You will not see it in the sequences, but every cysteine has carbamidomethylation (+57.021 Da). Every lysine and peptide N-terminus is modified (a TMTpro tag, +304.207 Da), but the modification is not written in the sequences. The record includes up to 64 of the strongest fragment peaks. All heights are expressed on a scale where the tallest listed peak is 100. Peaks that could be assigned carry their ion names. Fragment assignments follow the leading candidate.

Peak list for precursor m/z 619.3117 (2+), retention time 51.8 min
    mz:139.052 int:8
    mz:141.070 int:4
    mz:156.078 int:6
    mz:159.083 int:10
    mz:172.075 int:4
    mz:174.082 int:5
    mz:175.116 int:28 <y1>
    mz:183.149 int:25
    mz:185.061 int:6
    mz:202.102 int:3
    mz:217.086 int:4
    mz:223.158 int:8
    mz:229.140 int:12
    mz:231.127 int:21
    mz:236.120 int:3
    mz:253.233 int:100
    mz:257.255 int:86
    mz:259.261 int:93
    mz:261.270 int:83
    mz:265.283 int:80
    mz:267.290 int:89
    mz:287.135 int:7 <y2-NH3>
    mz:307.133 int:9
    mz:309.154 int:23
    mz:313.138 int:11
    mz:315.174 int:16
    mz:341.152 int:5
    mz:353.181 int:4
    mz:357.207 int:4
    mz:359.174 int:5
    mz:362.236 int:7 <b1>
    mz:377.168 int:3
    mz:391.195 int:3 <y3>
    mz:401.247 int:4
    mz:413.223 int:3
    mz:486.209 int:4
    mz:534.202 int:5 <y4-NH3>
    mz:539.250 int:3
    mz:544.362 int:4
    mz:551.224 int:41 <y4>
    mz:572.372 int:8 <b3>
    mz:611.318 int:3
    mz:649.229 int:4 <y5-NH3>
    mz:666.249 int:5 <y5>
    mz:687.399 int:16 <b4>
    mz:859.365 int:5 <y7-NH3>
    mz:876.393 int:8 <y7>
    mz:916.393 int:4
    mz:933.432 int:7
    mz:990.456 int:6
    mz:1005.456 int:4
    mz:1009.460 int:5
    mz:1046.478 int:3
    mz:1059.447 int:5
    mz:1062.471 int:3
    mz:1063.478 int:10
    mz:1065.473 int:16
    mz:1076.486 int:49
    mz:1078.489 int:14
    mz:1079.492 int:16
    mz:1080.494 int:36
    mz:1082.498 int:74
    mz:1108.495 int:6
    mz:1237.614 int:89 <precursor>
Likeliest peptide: GPLDCSER
Confidence: 0.90
Close rivals: none
PTMs: only the fixed ones
Theoretical neutral mass: 1236.6093 Da
Error: -0.4 ppm
Share of listed intensity explained: 18%
Bond coverage: 5 of 7
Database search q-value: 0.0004
Organism: Cricetulus griseus
Residues whose order the peaks leave open: P2-L3, S6-E7

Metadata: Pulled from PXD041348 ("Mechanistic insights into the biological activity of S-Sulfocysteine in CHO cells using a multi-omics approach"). This sample is of Cricetulus griseus origin. Experimental condition: run type: fraction series; strain: CHO-K1 GS; material: cells; extract: tryptic peptides, high pH reversed-phase fraction; fraction: fraction 1. The sample was digested using trypsin. Instrument used: timsTOF Pro.